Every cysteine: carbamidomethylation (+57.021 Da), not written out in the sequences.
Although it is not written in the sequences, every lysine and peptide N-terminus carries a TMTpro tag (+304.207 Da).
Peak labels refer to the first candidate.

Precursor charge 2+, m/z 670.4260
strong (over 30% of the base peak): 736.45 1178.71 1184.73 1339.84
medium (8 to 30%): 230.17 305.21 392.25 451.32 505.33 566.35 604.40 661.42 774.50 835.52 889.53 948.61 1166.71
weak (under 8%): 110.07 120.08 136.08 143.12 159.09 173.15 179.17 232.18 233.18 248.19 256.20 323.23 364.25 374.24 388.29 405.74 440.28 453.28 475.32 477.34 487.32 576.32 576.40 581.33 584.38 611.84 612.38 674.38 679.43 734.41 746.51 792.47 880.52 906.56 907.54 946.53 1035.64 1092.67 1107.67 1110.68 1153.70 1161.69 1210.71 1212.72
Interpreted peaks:
- 305.21: tag ion
- 364.25: a1
- 392.25: b1
- 451.32: y1
- 477.34: a2
- 487.32: b2-H2O
- 505.33: b2
- 566.35: y2
- 576.40: a3
- 604.40: b3
- 661.42: b4
- 679.43: y3
- 736.45: y4
- 746.51: a5
- 774.50: b5
- 835.52: y5
- 889.53: b6
- 948.61: y6
- 1339.84: precursor
ID: SLVGLDK (near certain)
Mods: only the fixed ones; Chemical formula: C48[13C]14H108N10[15N]4O17; Error: +0.5 ppm; Share of listed intensity explained: 55%; Backbone bonds with an ion: 6 of 6; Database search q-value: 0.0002; Protein: Rab11 family-interacting protein 2 (Rab11fip2, A0A8I6A8W0); Species: Rattus norvegicus; Precursor neutral mass: 1338.837 Da; Residues the ladder does not order: none

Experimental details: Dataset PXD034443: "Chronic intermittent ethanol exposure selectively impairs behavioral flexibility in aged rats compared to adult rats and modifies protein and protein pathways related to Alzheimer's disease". The sample was prepared from Rattus norvegicus. Sample details: material: hippocampus; time: young adult (8 weeks old at start); tmt mix: ethanol gavage and water gavage rats; fraction: 11. Proteolysis was carried out with trypsin. The measurements were made on Q Exactive HF.